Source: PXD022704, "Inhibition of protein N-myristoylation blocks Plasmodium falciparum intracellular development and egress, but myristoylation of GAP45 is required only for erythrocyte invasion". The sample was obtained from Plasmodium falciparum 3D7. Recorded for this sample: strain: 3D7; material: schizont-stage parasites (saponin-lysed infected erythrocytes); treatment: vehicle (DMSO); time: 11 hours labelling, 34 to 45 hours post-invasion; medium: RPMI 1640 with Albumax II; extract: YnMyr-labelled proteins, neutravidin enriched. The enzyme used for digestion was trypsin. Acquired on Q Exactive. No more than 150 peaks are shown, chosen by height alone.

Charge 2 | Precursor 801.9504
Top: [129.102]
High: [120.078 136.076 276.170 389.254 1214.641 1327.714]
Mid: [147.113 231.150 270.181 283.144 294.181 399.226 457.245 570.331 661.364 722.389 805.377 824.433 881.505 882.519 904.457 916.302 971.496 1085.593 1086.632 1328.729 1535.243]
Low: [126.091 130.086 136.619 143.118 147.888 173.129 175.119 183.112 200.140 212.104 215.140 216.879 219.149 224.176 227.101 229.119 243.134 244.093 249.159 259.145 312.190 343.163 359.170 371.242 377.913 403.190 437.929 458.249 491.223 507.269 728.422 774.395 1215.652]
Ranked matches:
- FKIEGFPTLLYFK - 99%
PTMs: none | Intensity explained: 69% | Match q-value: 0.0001 | Protein match: Thioredoxin-related protein, putative (PF3D7_1352500, Q8IDH5) | Protein's organism: Plasmodium falciparum | Order taken from the database: G5-F6, P7-L9
Peaks accounted for: 120.078 -> imm(F), 129.102 -> y1-18, 130.086 -> y1-17, 136.076 -> imm(Y), 147.113 -> y1, 215.140 -> internal TL, 243.134 -> internal IE, 259.145 -> b2-17, 276.170 -> b2, 294.181 -> y2, 312.190 -> internal PTL, 371.242 -> b3-18, 389.254 -> b3, 457.245 -> y3, 458.249 -> y3 iso1, 570.331 -> y4, 722.389 -> b6, 728.422 -> y12^2, 881.505 -> y7, 1085.593 -> y9, 1214.641 -> y10, 1215.652 -> y10 iso1, 1327.714 -> y11